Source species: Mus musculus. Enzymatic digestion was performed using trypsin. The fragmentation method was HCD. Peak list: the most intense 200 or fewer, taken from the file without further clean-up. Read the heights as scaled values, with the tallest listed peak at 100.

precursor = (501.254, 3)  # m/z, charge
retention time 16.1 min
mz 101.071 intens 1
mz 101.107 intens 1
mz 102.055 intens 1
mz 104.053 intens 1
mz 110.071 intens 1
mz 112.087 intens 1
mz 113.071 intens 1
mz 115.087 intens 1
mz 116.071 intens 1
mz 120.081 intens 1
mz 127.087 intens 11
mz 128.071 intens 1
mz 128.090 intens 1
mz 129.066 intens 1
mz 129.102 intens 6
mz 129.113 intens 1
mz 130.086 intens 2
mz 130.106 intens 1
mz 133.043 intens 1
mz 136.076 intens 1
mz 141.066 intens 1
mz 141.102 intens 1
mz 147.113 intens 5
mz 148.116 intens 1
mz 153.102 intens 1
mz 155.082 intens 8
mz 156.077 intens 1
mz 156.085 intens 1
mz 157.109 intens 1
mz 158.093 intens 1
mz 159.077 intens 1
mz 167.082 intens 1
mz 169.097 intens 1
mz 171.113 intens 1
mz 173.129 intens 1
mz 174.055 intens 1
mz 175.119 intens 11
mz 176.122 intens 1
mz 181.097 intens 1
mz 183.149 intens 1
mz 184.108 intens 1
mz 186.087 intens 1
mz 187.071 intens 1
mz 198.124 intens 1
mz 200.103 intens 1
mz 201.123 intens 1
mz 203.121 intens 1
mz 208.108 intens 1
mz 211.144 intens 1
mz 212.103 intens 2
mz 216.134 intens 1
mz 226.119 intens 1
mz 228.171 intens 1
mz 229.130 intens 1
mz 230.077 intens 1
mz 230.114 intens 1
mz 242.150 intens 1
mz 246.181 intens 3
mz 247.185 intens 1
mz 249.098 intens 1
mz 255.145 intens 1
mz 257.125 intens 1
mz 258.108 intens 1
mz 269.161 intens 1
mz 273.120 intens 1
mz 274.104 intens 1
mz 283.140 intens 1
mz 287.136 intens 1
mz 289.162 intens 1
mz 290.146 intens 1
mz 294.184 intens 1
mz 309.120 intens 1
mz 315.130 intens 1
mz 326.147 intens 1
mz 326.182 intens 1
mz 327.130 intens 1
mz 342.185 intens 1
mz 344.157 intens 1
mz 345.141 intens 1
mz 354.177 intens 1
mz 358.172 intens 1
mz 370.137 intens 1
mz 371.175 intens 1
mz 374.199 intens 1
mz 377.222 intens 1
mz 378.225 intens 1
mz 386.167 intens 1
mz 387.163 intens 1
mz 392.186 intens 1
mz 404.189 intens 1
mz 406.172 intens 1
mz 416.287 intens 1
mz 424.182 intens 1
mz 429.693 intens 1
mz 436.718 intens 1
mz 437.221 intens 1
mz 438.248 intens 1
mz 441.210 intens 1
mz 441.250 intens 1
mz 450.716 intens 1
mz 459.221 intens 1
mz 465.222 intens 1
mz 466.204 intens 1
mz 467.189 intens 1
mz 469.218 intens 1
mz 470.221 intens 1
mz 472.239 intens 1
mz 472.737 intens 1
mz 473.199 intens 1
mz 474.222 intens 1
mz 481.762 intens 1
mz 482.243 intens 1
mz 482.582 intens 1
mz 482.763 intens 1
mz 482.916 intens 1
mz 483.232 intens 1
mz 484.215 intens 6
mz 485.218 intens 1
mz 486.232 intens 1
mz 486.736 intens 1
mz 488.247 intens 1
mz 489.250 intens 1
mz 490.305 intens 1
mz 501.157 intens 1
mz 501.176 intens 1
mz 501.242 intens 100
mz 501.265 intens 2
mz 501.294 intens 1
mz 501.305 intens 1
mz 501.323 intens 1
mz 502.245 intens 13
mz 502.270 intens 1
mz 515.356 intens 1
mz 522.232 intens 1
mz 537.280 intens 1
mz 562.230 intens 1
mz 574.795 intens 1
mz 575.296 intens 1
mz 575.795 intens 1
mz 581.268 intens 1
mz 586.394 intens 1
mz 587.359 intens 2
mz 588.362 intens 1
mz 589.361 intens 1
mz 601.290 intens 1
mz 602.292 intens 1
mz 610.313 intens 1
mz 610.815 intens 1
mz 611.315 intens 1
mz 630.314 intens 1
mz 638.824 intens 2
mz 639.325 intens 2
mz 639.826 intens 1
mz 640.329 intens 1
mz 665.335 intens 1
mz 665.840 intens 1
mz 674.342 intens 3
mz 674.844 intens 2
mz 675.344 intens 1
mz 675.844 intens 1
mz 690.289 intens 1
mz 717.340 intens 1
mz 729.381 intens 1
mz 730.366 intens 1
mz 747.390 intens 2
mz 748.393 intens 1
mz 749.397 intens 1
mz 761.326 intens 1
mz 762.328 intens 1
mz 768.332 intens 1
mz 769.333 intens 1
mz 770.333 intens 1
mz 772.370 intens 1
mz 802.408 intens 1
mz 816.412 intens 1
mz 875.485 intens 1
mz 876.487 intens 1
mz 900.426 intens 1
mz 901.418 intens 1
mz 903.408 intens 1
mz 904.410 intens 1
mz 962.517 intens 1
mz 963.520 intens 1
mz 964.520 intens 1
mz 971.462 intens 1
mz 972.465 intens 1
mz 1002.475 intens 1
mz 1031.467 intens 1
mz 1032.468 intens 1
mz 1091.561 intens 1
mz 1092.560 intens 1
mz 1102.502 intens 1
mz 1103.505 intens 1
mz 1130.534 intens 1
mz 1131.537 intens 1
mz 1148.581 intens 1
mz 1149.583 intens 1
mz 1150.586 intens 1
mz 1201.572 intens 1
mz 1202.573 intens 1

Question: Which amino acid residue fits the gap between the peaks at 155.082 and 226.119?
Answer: With a residue mass of 71.037, alanine (A) matches the gap of 71.037.

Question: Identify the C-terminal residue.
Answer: Lysine, symbol K.

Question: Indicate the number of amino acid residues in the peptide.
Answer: Length: 15 residues.

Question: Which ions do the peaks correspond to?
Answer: 147.113 [y1]; 246.181 [y2]; 377.222 [y3]; 490.305 [y4]; 587.359 [y5]; 294.184 [y5++]; 747.390 [y6]; 374.199 [y6++]; 875.485 [y7]; 438.248 [y7++]; 962.517 [y8]; 481.762 [y8++]; 1091.561 [y9]; 1148.581 [y10]; 574.795 [y10++]; 610.313 [y11++]; 638.824 [y12++]; 674.342 [y13++]; 155.082 [b2]; 226.119 [b3]; 283.140 [b4]; 354.177 [b5]; 129.102 [y1-H2O]; 130.086 [y1-NH3]; 228.171 [y2-H2O]; 730.366 [y6-NH3]; 537.280 [y9-H2O++]; 630.314 [y12-NH3++]; 665.335 [y13-H2O++]; 208.108 [b3-H2O]; 522.232 [b7-H2O]; 127.087 [a2]; 198.124 [a3]; 255.145 [a4]; 326.182 [a5]; 101.071 [int AG-CO]; 129.066 [int AG]; 141.102 [int PA-CO]; 159.077 [int GE-CO]; 169.097 [int PA]; 183.149 [int PL-CO]; 186.087 [int GAG]; 187.071 [int GE]; 200.103 [int AGA]; 211.144 [int PL]; 216.134 [int SK]; 257.125 [int AGAG]; 258.108 [int AGE]; 274.104 [int GES]; 315.130 [int GAGE]; 342.185 [int PLM]; 345.141 [int AGES]; 371.175 [int C(+57.02)PL]; 441.250 [int PLMV]; 101.107 [immonium K]; 102.055 [immonium E]; 104.053 [immonium M]; 133.043 [immonium C(cam)]; 128.090 [a2 13C]; 130.106 [y1-H2O 13C]; 148.116 [y1 13C]; 156.085 [b2 13C]; 247.185 [y2 13C]; 378.225 [y3 13C]; 575.296 [y10++ 13C]; 575.795 [y10++ 13C2]; 588.362 [y5 13C]; 589.361 [y5 13C2]; 610.815 [y11++ 13C]; 611.315 [y11++ 13C2]; 639.325 [y12++ 13C]; 639.826 [y12++ 13C2]; 640.329 [y12++ 13C3]; 665.840 [y13-H2O++ 13C]; 674.844 [y13++ 13C]; 675.344 [y13++ 13C2]; 675.844 [y13++ 13C3]; 748.393 [y6 13C]; 749.397 [y6 13C2]; 876.487 [y7 13C]; 963.520 [y8 13C]; 964.520 [y8 13C2]; 1092.560 [y9 13C]; 1149.583 [y10 13C]; 1150.586 [y10 13C2]

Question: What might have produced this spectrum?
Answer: GPAGAGESKC(+57.02)PLMVK
Match confidence: confident, 99%